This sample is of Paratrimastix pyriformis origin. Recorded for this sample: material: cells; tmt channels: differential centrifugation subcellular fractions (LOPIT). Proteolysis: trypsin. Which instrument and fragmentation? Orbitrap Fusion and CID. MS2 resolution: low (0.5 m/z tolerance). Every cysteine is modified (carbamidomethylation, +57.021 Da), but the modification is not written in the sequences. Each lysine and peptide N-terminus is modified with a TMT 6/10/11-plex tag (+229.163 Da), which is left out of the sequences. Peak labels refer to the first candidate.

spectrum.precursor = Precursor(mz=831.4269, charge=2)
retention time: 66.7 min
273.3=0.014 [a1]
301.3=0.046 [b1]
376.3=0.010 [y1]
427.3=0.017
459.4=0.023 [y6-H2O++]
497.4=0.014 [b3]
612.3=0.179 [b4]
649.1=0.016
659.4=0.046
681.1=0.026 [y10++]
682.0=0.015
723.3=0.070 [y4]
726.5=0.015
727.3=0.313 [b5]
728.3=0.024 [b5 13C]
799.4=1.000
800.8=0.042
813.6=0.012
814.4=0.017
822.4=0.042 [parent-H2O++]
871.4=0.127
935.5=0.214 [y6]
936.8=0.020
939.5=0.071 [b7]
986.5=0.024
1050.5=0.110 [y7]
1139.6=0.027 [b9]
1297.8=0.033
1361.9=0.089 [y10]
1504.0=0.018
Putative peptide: APVDDPDAEM(ox)K
How sure: 0.99
Precursor mass error: +0.5 ppm | Matched intensity: 48% | Protein's organism: Paratrimastix pyriformis | Neutral mass: 1660.839 Da | Residues the ladder does not order: P2-V3, P6-D7, A8-E9